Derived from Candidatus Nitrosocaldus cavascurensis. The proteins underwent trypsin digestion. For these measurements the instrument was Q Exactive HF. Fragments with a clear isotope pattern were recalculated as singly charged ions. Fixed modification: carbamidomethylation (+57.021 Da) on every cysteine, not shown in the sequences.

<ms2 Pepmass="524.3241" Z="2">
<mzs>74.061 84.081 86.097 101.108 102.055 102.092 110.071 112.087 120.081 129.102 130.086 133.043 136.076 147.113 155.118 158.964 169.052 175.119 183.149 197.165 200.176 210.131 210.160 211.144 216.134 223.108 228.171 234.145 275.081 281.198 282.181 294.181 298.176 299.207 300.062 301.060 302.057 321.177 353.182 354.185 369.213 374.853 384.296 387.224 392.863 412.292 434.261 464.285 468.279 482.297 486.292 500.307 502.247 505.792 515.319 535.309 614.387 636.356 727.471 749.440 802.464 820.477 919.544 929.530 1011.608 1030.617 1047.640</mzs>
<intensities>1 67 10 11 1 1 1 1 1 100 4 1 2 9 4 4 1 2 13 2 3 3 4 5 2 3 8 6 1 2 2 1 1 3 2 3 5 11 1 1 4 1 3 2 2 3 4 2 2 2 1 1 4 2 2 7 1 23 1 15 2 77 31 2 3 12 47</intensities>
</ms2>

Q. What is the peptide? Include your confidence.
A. KVAITTLSSK - confident

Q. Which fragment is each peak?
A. y1-H2O 129.10; y8 820.48; K-NH3 immonium 84.08; parent 1047.64; y9 919.54; y6 636.36; y7 749.44; a1 101.11; y3 321.18; L/I immonium 86.10; y1 147.11; b2 228.17; y5 535.31; y2 234.15; b2-NH3 211.14; y4 434.26; b2-H2O 210.16; y1-NH3 130.09; a2 200.18; b3 299.21; b4 412.29; a4 384.30; y2-H2O 216.13; y8-H2O 802.46; b3-NH3 282.18; parent-H2O^2+ 515.32; int. AITT 387.22; b3-H2O 281.20; b7 727.47; b6 614.39; T immonium 74.06

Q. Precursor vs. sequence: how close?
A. The m/z calculates to 524.3241, so the error is +0.1 ppm.

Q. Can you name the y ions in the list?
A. y1, y2, y3, y4, y5, y6, y7, y8 and y9.